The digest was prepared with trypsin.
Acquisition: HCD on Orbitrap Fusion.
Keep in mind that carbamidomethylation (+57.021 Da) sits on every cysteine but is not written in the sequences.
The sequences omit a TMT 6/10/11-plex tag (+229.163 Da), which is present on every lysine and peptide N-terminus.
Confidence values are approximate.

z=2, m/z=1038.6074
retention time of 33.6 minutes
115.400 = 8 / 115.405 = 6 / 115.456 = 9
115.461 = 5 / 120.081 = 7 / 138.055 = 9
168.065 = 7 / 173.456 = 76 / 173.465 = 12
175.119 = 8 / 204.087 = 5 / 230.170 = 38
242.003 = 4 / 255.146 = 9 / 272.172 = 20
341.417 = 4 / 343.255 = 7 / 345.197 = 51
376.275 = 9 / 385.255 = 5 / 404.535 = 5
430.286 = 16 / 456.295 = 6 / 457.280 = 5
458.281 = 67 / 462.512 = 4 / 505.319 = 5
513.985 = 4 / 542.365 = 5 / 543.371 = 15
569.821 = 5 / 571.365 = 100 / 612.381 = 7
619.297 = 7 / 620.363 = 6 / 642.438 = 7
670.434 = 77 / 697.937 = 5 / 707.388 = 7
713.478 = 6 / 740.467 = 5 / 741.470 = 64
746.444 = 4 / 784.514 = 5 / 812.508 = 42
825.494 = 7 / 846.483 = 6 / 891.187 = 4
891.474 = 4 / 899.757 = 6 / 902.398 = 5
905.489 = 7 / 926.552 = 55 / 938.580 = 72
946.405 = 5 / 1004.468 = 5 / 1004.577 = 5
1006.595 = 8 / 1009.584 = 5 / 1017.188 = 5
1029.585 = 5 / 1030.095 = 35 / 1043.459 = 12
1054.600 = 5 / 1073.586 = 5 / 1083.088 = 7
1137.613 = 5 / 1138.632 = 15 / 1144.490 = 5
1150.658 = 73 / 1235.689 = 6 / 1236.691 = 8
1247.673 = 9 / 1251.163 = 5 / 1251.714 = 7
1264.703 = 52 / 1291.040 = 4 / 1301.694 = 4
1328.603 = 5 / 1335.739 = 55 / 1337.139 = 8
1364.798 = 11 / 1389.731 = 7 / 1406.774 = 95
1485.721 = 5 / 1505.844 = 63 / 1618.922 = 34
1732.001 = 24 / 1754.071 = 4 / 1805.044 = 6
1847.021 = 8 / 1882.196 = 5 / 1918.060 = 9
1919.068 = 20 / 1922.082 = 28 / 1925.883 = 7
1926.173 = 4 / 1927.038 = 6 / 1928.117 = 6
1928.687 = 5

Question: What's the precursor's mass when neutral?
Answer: It is 2075.200 Da, since (m/z − 1.00728) × 2 gives that value.

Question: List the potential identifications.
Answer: DLLVAANPDLLQQALPR - secure

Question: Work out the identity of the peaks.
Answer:
ion	m/z
y1 +R	175.119
y2 +P	272.172
y3 +L	385.255
y4 +A	456.295
y7 +LQQ	825.494
y8 +L	938.580
y10 +PD	1150.658
y11 +N	1264.703
y12 +A	1335.739
y13 +A	1406.774
y14 +V	1505.844
y15 +L	1618.922
y16 +L	1732.001
b1 +D	345.197
b2 +L	458.281
b3 +L	571.365
b4 +V	670.434
b5 +A	741.470
b6 +A	812.508
b7 +N	926.552
b9 +PD	1138.632
b10 +L	1251.714
b11 +L	1364.798
b15	1805.044
y2-NH3	255.146
y11-NH3	1247.673
a2	430.286
a3	543.371
a4	642.438
a5	713.478
a6	784.514
p-NH3++	1030.095
tag ion	230.170

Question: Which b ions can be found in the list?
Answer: b1, b2, b3, b4, b5, b6, b7, b9, b10, b11 and b15.